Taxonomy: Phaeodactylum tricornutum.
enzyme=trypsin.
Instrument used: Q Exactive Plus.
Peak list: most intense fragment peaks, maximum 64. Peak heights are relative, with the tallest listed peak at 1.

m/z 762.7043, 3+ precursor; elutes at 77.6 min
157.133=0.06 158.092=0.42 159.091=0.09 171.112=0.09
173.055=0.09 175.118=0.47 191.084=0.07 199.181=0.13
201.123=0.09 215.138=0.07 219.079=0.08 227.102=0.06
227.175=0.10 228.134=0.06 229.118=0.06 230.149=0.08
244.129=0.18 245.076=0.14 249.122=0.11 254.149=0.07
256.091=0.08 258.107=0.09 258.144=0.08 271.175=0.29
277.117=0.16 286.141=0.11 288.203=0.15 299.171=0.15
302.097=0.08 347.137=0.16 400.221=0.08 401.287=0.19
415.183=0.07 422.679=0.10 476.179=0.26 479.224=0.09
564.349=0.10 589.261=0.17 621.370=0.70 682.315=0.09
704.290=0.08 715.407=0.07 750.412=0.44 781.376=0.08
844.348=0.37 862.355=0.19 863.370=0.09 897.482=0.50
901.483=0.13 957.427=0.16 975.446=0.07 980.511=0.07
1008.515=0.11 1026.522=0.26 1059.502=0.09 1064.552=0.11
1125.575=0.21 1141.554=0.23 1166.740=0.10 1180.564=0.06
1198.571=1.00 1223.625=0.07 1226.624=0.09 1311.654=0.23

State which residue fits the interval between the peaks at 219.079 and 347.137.
The difference is 128.058, which corresponds to glutamine (Q), residue mass 128.059.

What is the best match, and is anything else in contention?
M(ox)AQEIDGTILGDEFEGYILR (almost certain, 99%)

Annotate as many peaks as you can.
1198.571 y10 | 621.370 y5 | 897.482 y7 | 175.118 y1 | 750.412 y6 | 158.092 y1-17 | 844.348 b8-18 | 271.175 y2-17 | 476.179 b4 | 1026.522 y8 | 1141.554 y9 | 1311.654 y11 | 401.287 y3 | 862.355 b8 | 589.261 b5 | 957.427 b9-18 | 347.137 b3 | 277.117 internal EF | 288.203 y2 | 245.076 internal DE | 199.181 internal IL-28 | 249.122 internal EF-28 | 1008.515 y8-18 | 286.141 internal IDG | 564.349 y4 | 227.175 internal IL | 258.107 internal QE | 173.055 internal DG | 201.123 internal ID-28 | 171.112 internal LG | 302.097 internal GDE | 219.079 b2 | 704.290 b6 | 191.084 a2 | 415.183 internal EIDG | 975.446 b9 | 215.138 internal TI | 1180.564 y10-18 | 229.118 internal ID

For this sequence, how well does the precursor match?
theoretical_mz=762.7035; error=+1.1 ppm.

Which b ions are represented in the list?
b2, b3, b4, b5, b6, b8 and b9.

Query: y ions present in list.
y1, y2, y3, y4, y5, y6, y7, y8, y9, y10 and y11.

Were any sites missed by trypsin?
Count: 0.